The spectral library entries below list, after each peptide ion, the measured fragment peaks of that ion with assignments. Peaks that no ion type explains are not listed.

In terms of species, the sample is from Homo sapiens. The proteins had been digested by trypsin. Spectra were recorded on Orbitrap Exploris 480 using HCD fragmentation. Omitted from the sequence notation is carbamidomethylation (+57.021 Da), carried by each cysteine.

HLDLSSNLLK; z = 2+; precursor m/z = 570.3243
110.071 100 imm. H
129.102 48 y1-H2O
130.086 17 y1-NH3
147.113 45 y1
223.156 33 a2
251.150 41 b2
260.197 14 y2
767.369 27 b7
774.473 13 y7
880.451 31 b8
889.500 60 y8
993.538 10 b9
1002.583 27 y9
Certainty: firm

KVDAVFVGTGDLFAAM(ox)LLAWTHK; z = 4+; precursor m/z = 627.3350
120.081 100 imm. F
129.102 11 y1-H2O
147.113 11 y1
233.165 29 internal-LF-CO
261.160 28 internal-LF
284.172 9 y2
286.140 7 internal-VDA
385.221 11 y3
433.208 8 internal-DAVF
513.303 37 b5
571.298 14 y4
642.336 30 y5
652.844 13 y11(2+)
660.372 66 b6
701.871 9 b14-H2O(2+)
702.374 9 b14-H2O(2+) iso1
755.419 17 y6
759.441 12 b7
795.410 18 y14(2+)
816.461 7 b8
865.440 16 y16-H2O(2+)
868.503 11 y7
874.445 22 y16(2+)
1015.539 9 y8
1086.576 15 y9
1157.613 18 y10
Certainty: firm

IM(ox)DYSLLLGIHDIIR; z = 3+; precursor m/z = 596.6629
110.071 26 imm. H
136.076 41 imm. Y
175.119 21 y1
197.128 23 b2-CH4SO
261.127 22 b2
284.197 31 internal-LLG
314.207 19 internal-SLL
327.190 30 y5(2+)
366.130 19 internal-DYS
376.154 22 b3
412.243 21 y7(2+)
516.314 36 y4
575.330 65 p-CH4SO(3+)
625.385 38 y11(2+)
653.373 53 y5
764.430 76 y13(2+)
766.455 20 y6
823.478 100 y7
837.947 30 y14(2+)
838.449 36 y14(2+) iso1
936.561 55 y8
1049.646 43 y9
Certainty: firm

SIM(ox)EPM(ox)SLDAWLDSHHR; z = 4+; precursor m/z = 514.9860
159.092 19 imm. W
173.128 100 a2
175.119 14 y1
201.123 37 b2
312.178 7 y2
382.694 8 y6(2+)
475.734 12 y7(2+)
536.269 7 y4
568.765 24 y9(2+)
574.254 6 b5
651.295 14 y5
668.822 12 y11(2+)
764.380 16 y6
Certainty: firm

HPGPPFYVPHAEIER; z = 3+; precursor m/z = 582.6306
110.071 80 imm. H
120.081 43 imm. F
136.076 90 imm. Y
235.119 73 b2
377.696 16 y6(2+)
426.222 70 y7(2+)
485.585 31 y12(3+)
536.944 25 y14(3+)
537.279 33 y14(3+) iso1
556.273 15 b10-H2O(2+)
576.626 44 p-H2O(3+)
615.304 16 b6-H2O
617.325 39 y5
727.875 48 y12(2+)
754.385 16 y6
756.387 20 y13(2+)
778.368 24 b7-H2O
796.377 17 b7
804.912 15 y14(2+)
805.416 17 y14(2+) iso1
851.437 100 y7
877.438 27 b8-H2O
895.446 25 b8
1357.694 17 y11
Certainty: firm